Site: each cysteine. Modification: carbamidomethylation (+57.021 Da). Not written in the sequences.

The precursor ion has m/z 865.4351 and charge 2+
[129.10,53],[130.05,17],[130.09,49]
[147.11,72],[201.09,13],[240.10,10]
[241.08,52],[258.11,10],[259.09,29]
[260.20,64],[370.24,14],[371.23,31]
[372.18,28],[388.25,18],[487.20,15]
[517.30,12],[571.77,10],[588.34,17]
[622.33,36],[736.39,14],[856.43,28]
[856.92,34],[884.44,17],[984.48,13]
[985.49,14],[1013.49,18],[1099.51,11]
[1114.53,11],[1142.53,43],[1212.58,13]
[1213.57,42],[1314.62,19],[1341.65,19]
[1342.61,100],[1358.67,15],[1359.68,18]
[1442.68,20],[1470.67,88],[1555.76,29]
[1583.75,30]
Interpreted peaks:
y1 147.11
y2 260.20
y3 388.25
y4 517.30
y5 588.34
b8 1013.49
b9 1142.53
b9²⁺ 571.77
b10 1213.57
b11 1342.61
b12 1470.67
b13 1583.75
y1-H2O 129.10
y1-NH3 130.09
y3-H2O 370.24
y3-NH3 371.23
a9 1114.53
a11 1314.62
a12 1442.68
a13 1555.76
p-H2O²⁺ 856.43
p-NH3²⁺ 856.92
EA internal 201.09
QE-H2O internal 240.10
QE internal 258.11
First choice: (carb)-SELDQLRQEAEQLK (confidence 35%); else other (confidence 65%)
Neutral mass: 1728.856 Da

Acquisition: Material from Mus musculus was analysed. Experimental condition: genotype: wild type. The protease used was trypsin. These are HCD spectra acquired on Q Exactive Plus.